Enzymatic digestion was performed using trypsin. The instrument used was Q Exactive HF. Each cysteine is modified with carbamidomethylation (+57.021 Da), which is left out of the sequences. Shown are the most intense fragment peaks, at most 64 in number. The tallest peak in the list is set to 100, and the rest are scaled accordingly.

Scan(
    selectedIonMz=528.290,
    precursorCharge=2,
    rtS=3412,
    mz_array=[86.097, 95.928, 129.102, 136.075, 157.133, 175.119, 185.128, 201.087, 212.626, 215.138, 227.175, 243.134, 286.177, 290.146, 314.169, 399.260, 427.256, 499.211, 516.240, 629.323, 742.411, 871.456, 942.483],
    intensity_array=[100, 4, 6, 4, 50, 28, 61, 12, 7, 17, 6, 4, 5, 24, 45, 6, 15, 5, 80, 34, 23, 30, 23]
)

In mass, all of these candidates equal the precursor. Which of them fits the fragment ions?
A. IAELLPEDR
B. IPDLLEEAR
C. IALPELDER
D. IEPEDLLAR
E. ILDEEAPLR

Option A, IAELLPEDR. Series b and y, matched ions: 10 for A, 2 for B, 4 for C, 3 for D and 3 for E.

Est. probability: 99%
Fragment assignments: 175.119 y1+, 290.146 y2+, 516.240 y4+, 629.323 y5+, 742.411 y6+, 871.456 y7+, 942.483 y8+, 185.128 b2+, 314.169 b3+, 427.256 b4+, 499.211 y4-NH3+, 157.133 a2+, 286.177 a3+, 399.260 a4+, 201.087 internal-AE, 215.138 internal-EL-CO, 227.175 internal-LL, 243.134 internal-EL, 86.097 imm. L/I